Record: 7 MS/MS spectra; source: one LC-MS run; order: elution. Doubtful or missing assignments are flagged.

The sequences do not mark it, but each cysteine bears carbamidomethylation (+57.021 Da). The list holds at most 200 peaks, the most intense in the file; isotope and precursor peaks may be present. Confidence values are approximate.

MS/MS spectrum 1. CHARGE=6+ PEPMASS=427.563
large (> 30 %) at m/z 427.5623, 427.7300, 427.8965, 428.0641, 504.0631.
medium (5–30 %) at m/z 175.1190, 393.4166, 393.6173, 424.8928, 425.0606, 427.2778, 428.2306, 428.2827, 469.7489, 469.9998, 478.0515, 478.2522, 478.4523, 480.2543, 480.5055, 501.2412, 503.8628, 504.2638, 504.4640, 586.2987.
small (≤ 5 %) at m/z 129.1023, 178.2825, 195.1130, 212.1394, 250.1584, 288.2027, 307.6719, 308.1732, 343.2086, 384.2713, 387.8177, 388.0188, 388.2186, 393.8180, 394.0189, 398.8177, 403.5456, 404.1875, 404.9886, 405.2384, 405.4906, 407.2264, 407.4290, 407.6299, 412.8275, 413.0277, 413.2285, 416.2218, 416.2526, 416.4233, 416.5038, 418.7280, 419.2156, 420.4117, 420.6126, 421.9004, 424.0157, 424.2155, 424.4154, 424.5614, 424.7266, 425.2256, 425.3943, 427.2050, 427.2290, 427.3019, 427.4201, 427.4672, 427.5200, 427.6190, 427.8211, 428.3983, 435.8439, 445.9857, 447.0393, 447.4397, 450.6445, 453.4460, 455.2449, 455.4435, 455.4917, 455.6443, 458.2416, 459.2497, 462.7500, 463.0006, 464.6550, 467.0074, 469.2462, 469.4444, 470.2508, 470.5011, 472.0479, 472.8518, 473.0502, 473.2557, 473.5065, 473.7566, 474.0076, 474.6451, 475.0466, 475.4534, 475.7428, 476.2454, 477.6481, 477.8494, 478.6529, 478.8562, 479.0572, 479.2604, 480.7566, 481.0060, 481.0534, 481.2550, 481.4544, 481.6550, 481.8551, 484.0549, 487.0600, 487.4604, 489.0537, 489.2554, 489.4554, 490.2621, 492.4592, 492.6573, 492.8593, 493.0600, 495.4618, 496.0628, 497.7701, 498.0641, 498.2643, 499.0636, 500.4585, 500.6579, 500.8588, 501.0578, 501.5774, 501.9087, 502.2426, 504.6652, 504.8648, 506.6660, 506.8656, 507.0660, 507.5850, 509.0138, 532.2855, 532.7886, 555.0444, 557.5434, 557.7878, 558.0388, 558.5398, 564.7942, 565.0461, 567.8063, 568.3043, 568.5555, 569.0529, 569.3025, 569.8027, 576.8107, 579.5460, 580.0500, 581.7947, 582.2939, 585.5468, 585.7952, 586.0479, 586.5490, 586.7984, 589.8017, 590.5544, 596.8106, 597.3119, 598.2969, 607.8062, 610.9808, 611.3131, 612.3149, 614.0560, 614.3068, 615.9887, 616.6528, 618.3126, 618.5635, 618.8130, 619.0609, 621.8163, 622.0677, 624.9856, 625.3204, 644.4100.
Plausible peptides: unknown

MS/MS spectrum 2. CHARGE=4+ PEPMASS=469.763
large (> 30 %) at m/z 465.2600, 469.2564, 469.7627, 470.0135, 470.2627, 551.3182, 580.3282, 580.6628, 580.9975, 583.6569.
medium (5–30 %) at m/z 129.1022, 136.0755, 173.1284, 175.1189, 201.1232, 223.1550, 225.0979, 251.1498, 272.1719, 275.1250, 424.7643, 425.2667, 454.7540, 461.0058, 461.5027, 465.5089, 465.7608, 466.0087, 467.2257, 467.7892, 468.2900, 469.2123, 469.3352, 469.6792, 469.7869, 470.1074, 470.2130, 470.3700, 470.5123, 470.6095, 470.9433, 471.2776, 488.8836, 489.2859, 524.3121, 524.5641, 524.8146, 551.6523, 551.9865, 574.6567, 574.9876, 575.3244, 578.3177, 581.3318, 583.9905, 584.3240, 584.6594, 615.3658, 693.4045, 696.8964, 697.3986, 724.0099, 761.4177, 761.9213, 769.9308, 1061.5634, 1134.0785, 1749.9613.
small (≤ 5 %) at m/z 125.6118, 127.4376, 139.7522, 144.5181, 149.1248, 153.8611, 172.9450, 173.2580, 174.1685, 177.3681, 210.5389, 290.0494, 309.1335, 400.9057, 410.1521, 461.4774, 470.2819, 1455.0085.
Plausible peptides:
* HSIEYLREVAHLRPR (secure)
Share of listed intensity explained: 64%; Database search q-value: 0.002
Interpreted peaks: 175.12 y1, 272.17 y2, 424.76 y7²⁺, 489.29 y8²⁺, 769.93 y12²⁺, 551.32 y13³⁺, 580.33 y14³⁺, 225.10 b2, 467.23 b4, 615.37 y10-NH3²⁺, 696.90 y11-NH3²⁺, 761.42 y12-NH3²⁺, 465.26 precursor-H2O⁴⁺, 465.51 precursor-NH3⁴⁺, 469.76 precursor⁴⁺, 173.13 internal-SI-CO, 201.12 internal-SI, 223.16 internal-HL-CO, 251.15 internal-HL, 136.08 immonium Y, 425.27 y7²⁺ 13C, 465.76 precursor-NH3⁴⁺ 13C, 466.01 precursor-NH3⁴⁺ 13C2, 470.01 precursor⁴⁺ 13C, 470.26 precursor⁴⁺ 13C2, 470.51 precursor⁴⁺ 13C3, 551.65 y13³⁺ 13C, 551.99 y13³⁺ 13C2, 580.66 y14³⁺ 13C, 581.00 y14³⁺ 13C2, 581.33 y14³⁺ 13C3, 697.40 y11-NH3²⁺ 13C, 761.92 y12-NH3²⁺ 13C

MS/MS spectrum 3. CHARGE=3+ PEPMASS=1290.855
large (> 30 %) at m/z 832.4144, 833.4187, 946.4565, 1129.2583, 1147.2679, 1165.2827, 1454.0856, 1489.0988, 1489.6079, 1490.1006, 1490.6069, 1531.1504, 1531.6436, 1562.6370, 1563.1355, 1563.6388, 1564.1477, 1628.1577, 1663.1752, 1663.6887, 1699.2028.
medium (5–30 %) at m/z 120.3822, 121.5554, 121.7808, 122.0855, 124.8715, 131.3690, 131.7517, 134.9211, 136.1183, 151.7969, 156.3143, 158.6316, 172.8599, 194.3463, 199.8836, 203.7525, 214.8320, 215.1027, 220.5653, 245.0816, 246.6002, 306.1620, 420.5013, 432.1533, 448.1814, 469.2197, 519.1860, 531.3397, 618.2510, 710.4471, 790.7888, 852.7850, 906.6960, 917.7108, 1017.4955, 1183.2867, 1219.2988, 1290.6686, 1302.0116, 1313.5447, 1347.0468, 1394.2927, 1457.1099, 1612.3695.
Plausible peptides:
* VDTCAAEFATDTAYM[Oxidation]YSTYEEECEANPSTDREK (uncertain)
Interpreted peaks: 832.41 y7, 946.46 y8, 1017.50 y9, 1489.10 y25²⁺, 1562.64 y26²⁺, 215.10 b2, 618.25 b6, 1457.11 y25-CH4SO²⁺, 432.15 internal-CAAE, 833.42 y7 13C, 1489.61 y25²⁺ 13C, 1490.10 y25²⁺ 13C2, 1490.61 y25²⁺ 13C3, 1563.14 y26²⁺ 13C, 1563.64 y26²⁺ 13C2, 1564.15 y26²⁺ 13C3

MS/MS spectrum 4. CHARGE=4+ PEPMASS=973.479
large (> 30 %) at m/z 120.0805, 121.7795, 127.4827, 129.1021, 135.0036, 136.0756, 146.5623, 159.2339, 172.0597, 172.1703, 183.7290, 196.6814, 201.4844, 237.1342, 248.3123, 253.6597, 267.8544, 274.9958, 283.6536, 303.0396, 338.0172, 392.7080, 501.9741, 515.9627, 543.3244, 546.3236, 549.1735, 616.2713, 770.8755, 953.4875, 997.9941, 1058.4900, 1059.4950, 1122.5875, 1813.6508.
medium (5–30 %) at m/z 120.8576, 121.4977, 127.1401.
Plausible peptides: no reliable match

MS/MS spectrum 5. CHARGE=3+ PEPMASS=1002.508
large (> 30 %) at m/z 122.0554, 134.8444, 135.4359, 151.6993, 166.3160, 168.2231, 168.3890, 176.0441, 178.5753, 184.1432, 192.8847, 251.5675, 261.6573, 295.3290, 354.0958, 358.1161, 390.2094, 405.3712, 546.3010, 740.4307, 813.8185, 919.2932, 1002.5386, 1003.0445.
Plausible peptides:
* AIAGEAKVPFFTISGSDFVEM[Oxidation]FVGVGASR (uncertain)
Interpreted peaks: 390.21 y4, 546.30 y6, 740.43 b8

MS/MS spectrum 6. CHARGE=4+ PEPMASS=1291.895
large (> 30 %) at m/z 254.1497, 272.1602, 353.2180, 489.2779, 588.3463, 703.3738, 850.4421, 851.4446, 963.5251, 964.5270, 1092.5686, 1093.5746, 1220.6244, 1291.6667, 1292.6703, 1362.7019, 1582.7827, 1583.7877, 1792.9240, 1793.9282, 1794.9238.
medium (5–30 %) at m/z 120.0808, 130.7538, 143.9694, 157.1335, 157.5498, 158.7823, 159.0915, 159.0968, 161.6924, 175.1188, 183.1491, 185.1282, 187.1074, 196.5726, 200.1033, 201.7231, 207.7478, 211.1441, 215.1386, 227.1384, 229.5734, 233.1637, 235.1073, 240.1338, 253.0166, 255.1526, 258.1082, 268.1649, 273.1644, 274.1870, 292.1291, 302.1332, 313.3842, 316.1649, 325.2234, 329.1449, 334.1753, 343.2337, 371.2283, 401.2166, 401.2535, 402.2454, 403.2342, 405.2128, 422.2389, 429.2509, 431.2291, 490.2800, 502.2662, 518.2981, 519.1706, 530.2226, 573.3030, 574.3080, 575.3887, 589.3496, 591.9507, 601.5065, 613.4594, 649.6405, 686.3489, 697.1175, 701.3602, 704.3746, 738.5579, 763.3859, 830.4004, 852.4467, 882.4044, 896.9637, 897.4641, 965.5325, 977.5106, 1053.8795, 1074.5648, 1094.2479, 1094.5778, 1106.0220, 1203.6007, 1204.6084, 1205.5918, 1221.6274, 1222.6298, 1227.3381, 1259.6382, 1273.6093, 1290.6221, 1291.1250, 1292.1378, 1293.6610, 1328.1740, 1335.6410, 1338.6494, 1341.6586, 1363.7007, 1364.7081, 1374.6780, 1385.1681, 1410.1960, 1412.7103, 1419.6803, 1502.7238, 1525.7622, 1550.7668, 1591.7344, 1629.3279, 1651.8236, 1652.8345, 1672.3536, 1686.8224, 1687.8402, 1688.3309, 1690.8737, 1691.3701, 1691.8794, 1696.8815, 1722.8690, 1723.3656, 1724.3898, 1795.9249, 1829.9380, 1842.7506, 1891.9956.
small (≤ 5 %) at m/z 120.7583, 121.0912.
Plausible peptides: no peptide assigned

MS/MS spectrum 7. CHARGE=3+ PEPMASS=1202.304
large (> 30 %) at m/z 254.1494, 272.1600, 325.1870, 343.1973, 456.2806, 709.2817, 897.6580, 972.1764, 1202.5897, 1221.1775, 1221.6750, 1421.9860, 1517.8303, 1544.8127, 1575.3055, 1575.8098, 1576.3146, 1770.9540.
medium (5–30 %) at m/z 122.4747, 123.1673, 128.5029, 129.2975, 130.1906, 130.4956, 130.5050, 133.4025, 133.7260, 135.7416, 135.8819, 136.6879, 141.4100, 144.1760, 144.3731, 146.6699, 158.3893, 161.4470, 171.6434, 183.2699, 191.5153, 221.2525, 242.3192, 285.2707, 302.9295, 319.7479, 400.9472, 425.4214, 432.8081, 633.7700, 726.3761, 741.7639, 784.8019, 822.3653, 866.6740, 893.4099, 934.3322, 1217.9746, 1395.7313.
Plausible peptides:
* AISIAPDFDYALVQIDGQAVILAKDLVESVM[Oxidation]QR (uncertain)
Interpreted peaks: 1517.83 y13, 1221.18 y22²⁺, 1395.73 y25²⁺, 1575.31 y28²⁺, 272.16 b3, 456.28 b5, 254.15 b3-H2O, 709.28 internal-PDFDYA, 1221.68 y22²⁺ 13C, 1575.81 y28²⁺ 13C, 1576.31 y28²⁺ 13C2

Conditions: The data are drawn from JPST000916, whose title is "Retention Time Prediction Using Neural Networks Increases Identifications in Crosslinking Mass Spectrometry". Taxonomy: Escherichia coli. Sample conditions: material: Fanconi anaemia monoubiquitin ligase complex; extract: SCX fractionation; fraction: SCX 25 to 28. enzyme=trypsin. The experiment used Q Exactive as its mass spectrometer.